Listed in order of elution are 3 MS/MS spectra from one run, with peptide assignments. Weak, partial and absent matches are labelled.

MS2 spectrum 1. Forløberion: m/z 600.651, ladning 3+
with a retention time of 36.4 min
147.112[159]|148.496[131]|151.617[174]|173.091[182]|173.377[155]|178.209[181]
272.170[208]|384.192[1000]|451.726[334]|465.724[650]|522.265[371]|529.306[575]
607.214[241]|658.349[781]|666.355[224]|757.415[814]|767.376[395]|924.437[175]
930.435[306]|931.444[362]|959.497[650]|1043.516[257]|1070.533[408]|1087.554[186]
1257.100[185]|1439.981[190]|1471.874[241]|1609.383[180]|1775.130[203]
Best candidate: unidentified

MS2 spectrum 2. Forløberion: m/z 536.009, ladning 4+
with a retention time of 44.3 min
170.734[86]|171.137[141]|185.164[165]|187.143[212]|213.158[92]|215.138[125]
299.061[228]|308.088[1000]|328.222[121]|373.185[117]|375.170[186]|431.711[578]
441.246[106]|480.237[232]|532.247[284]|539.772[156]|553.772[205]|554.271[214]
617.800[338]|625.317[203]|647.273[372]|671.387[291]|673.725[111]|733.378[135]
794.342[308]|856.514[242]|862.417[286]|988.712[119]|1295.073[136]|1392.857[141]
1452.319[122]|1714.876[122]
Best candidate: RQDHPN[Deamidated]IPFQLFDNGGER
ID confidence: tentative, 55%
Other possibilities: RQ[Deamidated]DHPNIPFQLFDNGGER - speculative, 30%
Fragment annotation for the first candidate:
internal PFQ	373.185
b6++	375.170
b7++	431.711
b8++	480.237
y5	532.247
b9++	553.772
b9++ iso1	554.271
b10++	617.800
y6	647.273
y7	794.342
b7	862.417

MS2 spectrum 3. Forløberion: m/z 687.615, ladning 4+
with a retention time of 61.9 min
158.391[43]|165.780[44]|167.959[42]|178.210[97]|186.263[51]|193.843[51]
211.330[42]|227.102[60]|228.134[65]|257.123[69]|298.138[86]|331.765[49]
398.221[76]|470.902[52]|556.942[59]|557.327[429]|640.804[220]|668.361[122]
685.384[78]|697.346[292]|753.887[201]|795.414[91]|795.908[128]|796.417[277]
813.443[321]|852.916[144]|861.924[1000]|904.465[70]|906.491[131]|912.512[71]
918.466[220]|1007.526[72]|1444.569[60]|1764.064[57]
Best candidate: none found

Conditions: enzyme=trypsin. Fragmentation by HCD; spectra measured on Orbitrap Fusion Lumos.